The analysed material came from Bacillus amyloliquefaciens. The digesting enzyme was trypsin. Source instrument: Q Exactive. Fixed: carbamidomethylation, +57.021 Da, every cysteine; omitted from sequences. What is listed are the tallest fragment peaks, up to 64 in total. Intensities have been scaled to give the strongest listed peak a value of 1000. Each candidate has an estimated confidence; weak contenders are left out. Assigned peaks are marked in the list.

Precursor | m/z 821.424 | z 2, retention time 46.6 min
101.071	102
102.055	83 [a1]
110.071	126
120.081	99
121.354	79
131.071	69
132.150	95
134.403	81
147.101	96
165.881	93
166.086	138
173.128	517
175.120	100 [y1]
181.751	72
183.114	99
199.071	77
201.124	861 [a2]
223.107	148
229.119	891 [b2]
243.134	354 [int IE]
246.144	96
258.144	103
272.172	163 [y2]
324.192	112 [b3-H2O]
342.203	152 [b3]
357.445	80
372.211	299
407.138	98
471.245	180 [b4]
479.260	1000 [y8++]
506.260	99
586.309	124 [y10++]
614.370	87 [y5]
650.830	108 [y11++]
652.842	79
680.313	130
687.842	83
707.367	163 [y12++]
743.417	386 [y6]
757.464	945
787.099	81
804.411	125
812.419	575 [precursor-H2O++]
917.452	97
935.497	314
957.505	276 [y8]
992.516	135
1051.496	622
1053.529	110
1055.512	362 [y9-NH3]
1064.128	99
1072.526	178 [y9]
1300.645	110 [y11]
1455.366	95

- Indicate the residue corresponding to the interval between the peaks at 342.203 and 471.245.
  With a residue mass of 129.043, glutamate (E) matches the gap of 129.042.

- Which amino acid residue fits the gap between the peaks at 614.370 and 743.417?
  A gap of 129.047 fits glutamate (E), residue mass 129.043.

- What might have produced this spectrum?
  EVIEVDVDESVRPR (confidence 99%)

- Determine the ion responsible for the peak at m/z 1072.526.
  m/z 1072.526 is identified as y9, representing the last 9 residues (DVDESVRPR), charge 1+.